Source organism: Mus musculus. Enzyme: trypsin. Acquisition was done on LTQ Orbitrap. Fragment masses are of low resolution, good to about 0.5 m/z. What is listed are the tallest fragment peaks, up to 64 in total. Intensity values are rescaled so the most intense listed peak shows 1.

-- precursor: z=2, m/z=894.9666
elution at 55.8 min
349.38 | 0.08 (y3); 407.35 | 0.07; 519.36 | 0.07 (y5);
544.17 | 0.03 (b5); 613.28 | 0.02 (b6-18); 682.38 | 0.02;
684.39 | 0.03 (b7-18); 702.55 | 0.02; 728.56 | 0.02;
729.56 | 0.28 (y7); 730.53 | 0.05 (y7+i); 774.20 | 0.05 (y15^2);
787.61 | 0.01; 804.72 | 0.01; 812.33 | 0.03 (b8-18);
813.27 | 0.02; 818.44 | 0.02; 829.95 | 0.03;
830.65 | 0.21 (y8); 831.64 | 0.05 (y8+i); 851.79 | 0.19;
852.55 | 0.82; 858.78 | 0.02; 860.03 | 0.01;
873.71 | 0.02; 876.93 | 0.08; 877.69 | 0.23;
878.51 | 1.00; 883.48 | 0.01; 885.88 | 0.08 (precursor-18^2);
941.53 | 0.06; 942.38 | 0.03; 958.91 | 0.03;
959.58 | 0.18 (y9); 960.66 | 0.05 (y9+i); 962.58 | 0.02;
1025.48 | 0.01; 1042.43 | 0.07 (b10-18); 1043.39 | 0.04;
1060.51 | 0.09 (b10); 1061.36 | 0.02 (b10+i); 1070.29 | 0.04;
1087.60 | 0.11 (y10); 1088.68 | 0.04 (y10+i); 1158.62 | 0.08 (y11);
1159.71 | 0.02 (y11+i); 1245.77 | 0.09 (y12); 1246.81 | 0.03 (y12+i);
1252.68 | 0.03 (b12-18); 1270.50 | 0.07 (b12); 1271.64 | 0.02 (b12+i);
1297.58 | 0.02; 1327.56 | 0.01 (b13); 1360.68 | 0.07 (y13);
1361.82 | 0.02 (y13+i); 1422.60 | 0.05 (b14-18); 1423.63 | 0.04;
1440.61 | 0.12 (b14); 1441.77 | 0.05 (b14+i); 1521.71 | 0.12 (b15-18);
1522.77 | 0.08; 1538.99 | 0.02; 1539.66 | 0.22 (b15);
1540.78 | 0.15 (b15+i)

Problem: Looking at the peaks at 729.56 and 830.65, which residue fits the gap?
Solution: Spacing 101.09 -> threonine (T), residue mass 101.05.

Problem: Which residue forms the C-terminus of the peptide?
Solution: Lysine, i.e. K.

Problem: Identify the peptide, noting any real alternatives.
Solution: LEGEDSAQETPIGLVPK[Label:13C(6)]
Confidence: 0.99

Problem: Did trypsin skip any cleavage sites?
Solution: Count: 0.